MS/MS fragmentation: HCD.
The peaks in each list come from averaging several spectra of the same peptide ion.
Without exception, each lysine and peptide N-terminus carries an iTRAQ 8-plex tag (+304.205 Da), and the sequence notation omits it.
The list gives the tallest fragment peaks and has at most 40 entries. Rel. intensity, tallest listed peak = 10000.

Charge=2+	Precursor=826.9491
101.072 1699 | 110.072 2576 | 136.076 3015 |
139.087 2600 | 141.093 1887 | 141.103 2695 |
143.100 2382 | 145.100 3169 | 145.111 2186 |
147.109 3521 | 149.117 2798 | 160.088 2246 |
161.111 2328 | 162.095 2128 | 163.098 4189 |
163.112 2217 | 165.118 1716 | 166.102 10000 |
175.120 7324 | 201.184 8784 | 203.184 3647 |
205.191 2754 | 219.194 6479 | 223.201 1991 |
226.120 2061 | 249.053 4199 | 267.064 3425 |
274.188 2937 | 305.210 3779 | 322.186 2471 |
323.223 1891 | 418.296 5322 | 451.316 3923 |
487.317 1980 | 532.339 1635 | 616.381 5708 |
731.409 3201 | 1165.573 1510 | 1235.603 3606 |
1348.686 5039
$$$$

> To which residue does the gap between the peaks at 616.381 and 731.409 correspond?
The peaks are 115.028 apart, matching aspartate (D) with residue mass 115.027.

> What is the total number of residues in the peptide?
12 residues in total.

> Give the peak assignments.
101.072 imm. Q; 175.120 y1; 305.210 cleaved tag; 418.296 b1; 532.339 b2; 616.381 y6; 731.409 y7; 1165.573 b8; 1235.603 y11

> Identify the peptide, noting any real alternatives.
LNQFDDAGIVTR
Certainty: very strong

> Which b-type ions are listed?
b1, b2 and b8.

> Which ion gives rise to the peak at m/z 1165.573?
At m/z 1165.573: b8, corresponding to the first 8 residues (LNQFDDAG), charge 1+.